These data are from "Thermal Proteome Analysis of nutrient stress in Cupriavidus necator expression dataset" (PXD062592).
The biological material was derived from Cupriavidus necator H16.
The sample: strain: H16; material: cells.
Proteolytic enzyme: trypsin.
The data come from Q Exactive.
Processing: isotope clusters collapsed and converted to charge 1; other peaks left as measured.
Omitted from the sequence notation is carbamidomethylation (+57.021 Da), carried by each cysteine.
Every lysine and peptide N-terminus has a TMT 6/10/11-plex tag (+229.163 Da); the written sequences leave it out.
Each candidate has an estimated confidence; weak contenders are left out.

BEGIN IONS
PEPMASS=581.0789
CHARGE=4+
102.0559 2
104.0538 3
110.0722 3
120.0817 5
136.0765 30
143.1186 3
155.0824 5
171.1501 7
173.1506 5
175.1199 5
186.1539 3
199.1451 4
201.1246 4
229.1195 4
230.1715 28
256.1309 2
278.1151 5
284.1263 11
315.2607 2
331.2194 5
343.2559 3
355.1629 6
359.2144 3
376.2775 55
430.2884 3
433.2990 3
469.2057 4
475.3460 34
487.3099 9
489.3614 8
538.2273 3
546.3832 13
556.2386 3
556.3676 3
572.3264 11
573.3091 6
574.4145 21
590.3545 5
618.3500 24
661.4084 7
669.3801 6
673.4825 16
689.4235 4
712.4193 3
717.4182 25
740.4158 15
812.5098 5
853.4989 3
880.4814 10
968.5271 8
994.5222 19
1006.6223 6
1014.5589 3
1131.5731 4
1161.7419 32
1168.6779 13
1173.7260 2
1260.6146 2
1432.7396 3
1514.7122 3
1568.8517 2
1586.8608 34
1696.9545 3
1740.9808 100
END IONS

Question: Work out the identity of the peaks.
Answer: 376.2775 (y1), 475.3460 (y2), 136.0765 (Imm-Y), 230.1715 (cleaved tag), 717.4182 (b5), 618.3500 (b4), 574.4145 (y3), 994.5222 (b7), 673.4825 (y4), 284.1263 (PGE internal), 880.4814 (b6), 487.3099 (b3), 171.1501 (VV-CO internal), 355.1629 (PGEA internal), 155.0824 (PG internal), 590.3545 (a4), 278.1151 (YN internal), 331.2194 (b1), 469.2057 (PGEAN internal), 689.4235 (a5), 1131.5731 (b9-NH3), 199.1451 (VV internal), 430.2884 (b2), 104.0538 (Imm-M), 556.2386 (PGEANS internal), 102.0559 (Imm-E), 1260.6146 (b10-NH3)

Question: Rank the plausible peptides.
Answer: TVGMVYNPGEANSVVVVK
Posterior probability: 0.99
Also possible: none